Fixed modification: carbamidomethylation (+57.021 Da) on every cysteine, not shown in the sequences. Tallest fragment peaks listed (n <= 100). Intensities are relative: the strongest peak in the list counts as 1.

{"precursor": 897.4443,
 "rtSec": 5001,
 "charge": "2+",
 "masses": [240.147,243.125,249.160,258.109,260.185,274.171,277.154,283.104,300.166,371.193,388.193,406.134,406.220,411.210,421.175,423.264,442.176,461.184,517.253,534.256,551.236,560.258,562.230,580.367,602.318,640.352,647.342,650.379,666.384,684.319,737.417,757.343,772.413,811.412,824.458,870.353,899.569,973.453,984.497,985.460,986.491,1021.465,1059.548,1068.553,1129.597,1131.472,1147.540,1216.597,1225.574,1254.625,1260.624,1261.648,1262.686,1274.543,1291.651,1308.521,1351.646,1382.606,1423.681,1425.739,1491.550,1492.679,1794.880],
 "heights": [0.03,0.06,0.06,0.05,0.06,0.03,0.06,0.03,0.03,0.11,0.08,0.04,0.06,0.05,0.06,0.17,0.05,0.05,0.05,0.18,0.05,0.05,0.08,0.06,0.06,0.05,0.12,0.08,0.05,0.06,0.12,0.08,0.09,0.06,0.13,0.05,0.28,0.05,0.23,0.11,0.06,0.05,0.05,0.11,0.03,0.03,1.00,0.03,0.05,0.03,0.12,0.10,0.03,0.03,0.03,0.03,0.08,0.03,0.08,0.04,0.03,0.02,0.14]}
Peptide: LEQYIYCSSAGVYLK (0.99)
Mods: only the fixed ones
Precursor mass error: +1.9 ppm
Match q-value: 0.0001
Measured neutral mass: 1792.874 Da
Stretches of unproven order: L1-Q3, A10-V12, Y13-K15
Labelled peaks: 423.264 is y3; 650.379 is y6; 737.417 is y7; 824.458 is y8; 984.497 is y9; 1147.540 is y10; 1260.624 is y11; 1423.681 is y12; 371.193 is b3; 534.256 is b4; 647.342 is b5; 249.160 is int. YI-CO; 258.109 is int. EQ; 277.154 is int. YI; 421.175 is int. EQY

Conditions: Sample: Arabidopsis thaliana. The sample: genotype: wild type; material: leaf; treatment: abscisic acid; time: 3 h; medium: soil; extract: persulfidated proteins (tag-switch, streptavidin enrichment). Peptides were generated by digestion with trypsin. For these measurements the instrument was TripleTOF 5600.